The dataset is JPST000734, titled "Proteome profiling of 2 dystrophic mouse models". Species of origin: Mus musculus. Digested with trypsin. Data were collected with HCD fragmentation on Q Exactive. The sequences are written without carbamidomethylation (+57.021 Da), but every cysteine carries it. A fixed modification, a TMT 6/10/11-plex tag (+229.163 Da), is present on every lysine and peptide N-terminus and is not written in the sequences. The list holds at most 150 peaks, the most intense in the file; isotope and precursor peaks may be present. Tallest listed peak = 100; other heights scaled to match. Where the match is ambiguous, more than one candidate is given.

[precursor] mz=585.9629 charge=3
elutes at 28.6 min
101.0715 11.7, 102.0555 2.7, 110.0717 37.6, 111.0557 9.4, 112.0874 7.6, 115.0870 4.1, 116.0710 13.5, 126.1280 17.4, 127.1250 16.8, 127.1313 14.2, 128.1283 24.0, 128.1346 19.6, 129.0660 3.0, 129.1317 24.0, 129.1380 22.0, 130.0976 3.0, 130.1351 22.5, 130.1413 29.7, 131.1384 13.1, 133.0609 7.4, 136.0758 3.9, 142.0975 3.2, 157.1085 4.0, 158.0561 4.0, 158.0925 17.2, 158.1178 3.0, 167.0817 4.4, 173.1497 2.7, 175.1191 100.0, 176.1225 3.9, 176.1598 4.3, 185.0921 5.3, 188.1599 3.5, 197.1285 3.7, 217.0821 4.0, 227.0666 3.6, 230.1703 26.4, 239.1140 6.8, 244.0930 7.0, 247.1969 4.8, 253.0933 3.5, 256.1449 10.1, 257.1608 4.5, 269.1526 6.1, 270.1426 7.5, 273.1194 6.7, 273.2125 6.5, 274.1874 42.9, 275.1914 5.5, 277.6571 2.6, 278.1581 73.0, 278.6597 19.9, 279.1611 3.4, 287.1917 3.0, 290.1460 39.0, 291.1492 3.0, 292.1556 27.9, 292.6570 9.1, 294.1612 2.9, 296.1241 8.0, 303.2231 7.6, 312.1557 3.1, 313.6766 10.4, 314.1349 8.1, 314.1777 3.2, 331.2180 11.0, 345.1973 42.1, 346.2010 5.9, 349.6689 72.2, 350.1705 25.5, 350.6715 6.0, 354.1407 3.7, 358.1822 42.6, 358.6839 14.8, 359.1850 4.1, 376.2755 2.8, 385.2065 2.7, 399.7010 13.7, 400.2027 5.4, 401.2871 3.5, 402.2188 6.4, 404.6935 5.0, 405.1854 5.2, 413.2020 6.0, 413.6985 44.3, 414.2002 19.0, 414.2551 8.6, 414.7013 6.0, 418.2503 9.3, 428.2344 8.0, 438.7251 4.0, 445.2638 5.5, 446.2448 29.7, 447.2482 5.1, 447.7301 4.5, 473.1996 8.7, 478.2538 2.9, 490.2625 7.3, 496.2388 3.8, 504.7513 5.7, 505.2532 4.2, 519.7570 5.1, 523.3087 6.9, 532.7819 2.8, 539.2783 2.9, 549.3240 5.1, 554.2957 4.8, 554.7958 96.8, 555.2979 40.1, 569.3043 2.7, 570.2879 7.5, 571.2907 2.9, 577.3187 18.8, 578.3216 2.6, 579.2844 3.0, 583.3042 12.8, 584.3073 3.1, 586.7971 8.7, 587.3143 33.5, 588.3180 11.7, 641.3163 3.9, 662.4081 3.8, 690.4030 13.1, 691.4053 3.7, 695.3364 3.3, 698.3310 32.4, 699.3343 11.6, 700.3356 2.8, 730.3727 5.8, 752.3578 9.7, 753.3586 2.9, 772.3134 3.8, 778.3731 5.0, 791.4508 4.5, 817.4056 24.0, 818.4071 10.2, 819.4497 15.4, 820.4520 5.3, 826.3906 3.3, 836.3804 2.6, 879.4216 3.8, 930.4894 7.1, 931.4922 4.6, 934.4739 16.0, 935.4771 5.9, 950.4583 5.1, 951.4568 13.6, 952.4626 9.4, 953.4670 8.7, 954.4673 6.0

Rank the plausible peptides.
DTHDQLSE[+14.0157]PSEVR
Match confidence: 90%

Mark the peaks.
175.1191 is y1; 349.6689 is b4(2+); 413.6985 is b5(2+); 274.1874 is y2; 345.1973 is b1; 110.0717 is immonium H; 698.3310 is b4; 130.1413 is reporter; 446.2448 is b2; 292.1556 is b3(2+); 230.1703 is intact tag; 350.1705 is b4(2+) M+1; 128.1283 is reporter; 817.4056 is y7; 129.1317 is reporter; 130.1351 is reporter; 129.1380 is reporter; 128.1346 is reporter; 414.2002 is b5(2+) M+1; 126.1280 is reporter; 158.0925 is y1-NH3; 127.1250 is reporter; 127.1313 is reporter; 131.1384 is reporter; 583.3042 is b3; 101.0715 is immonium Q; 699.3343 is b4 M+1; 818.4071 is y7 M+1; 418.2503 is a2; 292.6570 is b3(2+) M+1; 314.1349 is int(PSE); 296.1241 is int(PSE-H2O); 428.2344 is b2-H2O; 112.0874 is immonium R-NH3; 570.2879 is y5-NH3; 490.2625 is y4; 930.4894 is y8; 244.0930 is int(DQ); 239.1140 is int(TH); 350.6715 is b4(2+) M+2; 413.2020 is int(PSEV); 414.7013 is b5(2+) M+2; 346.2010 is b1 M+1; 730.3727 is y6; 504.7513 is b7-H2O(2+); 275.1914 is y2 M+1; 185.0921 is int(PS); 405.1854 is b5-NH3(2+); 447.2482 is b2 M+1; 404.6935 is b5-H2O(2+); 931.4922 is y8 M+1; 257.1608 is y2-NH3; 167.0817 is int(PS-H2O); 505.2532 is b7-H2O(2+) M+1; 217.0821 is int(SE); 157.1085 is y1-H2O; 176.1225 is y1 M+1; 354.1407 is int(THD); 253.0933 is int(HD); 826.3906 is b5; 584.3073 is b3 M+1; 571.2907 is y5-NH3 M+1; 294.1612 is y5(2+); 700.3356 is b4 M+2; 102.0555 is immonium E; 569.3043 is y5-H2O

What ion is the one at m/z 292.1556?
m/z: 292.1556 | Ion: b3(2+) | Description: the first 3 residues (DTH), charge 2+

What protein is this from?
Plectin (Plec, Q9QXS1), residues 3976 to 3988.

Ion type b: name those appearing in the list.
b1, b2, b3, b4 and b5.